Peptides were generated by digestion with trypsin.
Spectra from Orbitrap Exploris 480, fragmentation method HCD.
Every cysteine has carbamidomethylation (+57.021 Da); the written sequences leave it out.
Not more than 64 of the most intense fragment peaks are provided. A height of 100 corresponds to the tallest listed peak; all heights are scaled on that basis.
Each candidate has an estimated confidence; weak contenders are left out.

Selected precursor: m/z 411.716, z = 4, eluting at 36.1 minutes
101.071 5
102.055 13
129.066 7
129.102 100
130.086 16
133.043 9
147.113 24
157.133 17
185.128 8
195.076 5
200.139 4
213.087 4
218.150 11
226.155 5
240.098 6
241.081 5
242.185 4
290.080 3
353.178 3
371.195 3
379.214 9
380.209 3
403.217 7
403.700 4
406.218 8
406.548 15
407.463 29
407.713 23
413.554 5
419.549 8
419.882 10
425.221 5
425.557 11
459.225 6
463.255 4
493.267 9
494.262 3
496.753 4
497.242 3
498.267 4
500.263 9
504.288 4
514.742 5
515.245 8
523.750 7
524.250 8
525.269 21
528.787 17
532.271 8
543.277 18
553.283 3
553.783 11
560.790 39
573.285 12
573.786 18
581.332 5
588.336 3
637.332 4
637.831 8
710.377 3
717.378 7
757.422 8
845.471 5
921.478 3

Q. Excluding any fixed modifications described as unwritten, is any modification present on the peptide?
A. The answer is no.

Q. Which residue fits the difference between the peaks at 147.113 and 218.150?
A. The gap amounts to 71.037; the matching residue is alanine (A) at residue mass 71.037.

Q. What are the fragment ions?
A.
147.11 y1
218.15 y2
532.27 y5
757.42 y7
379.21 y7++
459.23 y8++
523.75 y9++
573.29 y10++
637.33 y11++
425.22 y11+++
371.20 b3
129.10 y1-H2O
130.09 y1-NH3
200.14 y2-H2O
515.25 y5-NH3
514.74 y9-H2O++
240.10 b2-H2O
241.08 b2-NH3
353.18 b3-H2O
581.33 b5-NH3
710.38 b6-NH3
101.07 a1
407.46 p-NH3++++
102.06 immonium E
133.04 immonium C(cam)
407.71 p-NH3++++ iso1
524.25 y9++ iso1

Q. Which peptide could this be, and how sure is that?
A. QEIKVECPKEANAK [99%]